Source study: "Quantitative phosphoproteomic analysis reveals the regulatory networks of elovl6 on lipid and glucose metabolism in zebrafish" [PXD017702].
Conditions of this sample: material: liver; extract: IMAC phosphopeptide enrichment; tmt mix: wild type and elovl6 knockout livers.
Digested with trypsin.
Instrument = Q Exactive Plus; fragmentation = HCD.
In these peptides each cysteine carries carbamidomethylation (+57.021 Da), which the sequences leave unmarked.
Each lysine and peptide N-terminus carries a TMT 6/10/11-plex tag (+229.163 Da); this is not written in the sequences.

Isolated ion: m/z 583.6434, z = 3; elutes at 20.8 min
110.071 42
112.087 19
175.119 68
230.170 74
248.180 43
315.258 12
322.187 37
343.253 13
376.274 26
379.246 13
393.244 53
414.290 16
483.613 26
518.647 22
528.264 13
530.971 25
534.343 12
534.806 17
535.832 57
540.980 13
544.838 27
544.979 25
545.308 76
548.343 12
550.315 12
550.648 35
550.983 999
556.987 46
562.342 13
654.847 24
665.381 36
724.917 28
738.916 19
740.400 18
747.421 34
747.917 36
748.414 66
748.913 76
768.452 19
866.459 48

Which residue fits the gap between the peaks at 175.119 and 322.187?
The two peaks differ by 147.068; this matches phenylalanine (F), residue mass 147.068.

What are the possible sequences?
IASQRPIQHS(ph)FR
Confidence: 0.99
Competing matches: n/a

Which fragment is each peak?
550.983 precursor-H3PO4+++ | 230.170 cleaved tag | 175.119 y1 | 393.244 b5++ | 866.459 y7-H3PO4 | 110.071 Imm-H | 322.187 y2 | 665.381 b10-H3PO4++ | 654.847 y11-H3PO4++ | 738.916 b11-H3PO4++ | 768.452 b5-NH3 | 112.087 Imm-R-NH3 | 414.290 b2 | 528.264 y4-H3PO4 | 562.342 b8++ | 343.253 b1 | 315.258 a1